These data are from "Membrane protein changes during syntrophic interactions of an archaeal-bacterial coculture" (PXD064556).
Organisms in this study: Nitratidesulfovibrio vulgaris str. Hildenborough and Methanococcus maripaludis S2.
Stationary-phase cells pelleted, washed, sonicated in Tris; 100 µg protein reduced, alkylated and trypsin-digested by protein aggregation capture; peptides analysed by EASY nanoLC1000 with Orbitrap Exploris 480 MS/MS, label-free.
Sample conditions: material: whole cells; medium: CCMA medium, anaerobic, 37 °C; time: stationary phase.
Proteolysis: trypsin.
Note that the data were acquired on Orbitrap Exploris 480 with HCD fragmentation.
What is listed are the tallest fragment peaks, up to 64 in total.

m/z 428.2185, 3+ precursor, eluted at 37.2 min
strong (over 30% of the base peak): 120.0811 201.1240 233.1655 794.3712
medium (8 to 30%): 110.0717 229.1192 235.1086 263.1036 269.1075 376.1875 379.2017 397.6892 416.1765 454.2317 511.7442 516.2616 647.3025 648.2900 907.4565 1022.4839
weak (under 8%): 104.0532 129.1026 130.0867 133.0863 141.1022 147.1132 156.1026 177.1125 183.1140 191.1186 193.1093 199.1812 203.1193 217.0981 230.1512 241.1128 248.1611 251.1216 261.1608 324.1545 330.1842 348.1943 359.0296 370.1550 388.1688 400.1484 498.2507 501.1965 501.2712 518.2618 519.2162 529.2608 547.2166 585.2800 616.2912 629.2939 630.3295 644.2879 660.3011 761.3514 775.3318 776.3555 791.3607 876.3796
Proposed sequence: LFDIFMHMTK [0.99]
Modifications: none | Molecular formula: C60H91N13O14S2 | Calculated mass: 1281.6250 Da | Intensity explained: 88% | Bonds covered: 9 of 9 | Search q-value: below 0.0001 | Protein match: Methyl-accepting chemotaxis protein, putative (DVU_2309, Q729P1) | Location: 104-113
Fragment ions: immonium M 104.0532; immonium H 110.0717; immonium F 120.0811; y1-H2O 129.1026; y1-NH3 130.0867; y1 147.1132; int DI-CO 201.1240; int DI 229.1192; y2-H2O 230.1512; a2 233.1655; int FD-CO 235.1086; int MH-CO 241.1128; y2 248.1611; b2 261.1608; int FD 263.1036; int MH 269.1075; y5++ 324.1545; a3 348.1943; int HMT 370.1550; b3 376.1875; y3 379.2017; y6++ 397.6892; int MHM 400.1484; int FMH 416.1765; y7++ 454.2317; y4-H2O 498.2507; int MHMT 501.1965; y8++ 511.7442; y4 516.2616; int IFMH 529.2608; int FMHM 547.2166; y9++ 585.2800; y5-H2O 629.2939; y5 647.3025; y6-H2O 776.3555; y6 794.3712; y7 907.4565; y8 1022.4839